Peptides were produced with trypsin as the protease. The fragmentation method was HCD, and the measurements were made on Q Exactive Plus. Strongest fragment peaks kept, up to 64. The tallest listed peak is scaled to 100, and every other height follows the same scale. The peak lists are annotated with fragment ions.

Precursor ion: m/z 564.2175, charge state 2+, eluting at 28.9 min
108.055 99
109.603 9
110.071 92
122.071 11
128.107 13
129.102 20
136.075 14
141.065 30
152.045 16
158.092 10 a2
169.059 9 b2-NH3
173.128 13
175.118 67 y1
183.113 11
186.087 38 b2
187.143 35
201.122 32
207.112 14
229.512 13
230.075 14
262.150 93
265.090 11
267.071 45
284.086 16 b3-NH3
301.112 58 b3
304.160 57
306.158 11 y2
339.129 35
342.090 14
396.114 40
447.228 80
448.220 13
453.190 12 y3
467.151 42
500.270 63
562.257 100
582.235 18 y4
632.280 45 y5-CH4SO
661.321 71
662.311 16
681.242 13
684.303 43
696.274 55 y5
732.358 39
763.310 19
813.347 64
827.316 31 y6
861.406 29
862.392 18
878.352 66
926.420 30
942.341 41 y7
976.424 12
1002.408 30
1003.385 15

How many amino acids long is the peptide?
9 residues long.

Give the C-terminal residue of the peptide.
The residue is arginine (R).

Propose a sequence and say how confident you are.
ANDMNEM(+15.99)MR
Match confidence: highly likely
Other possibilities: ANDMNEMM(+15.99)R (less likely)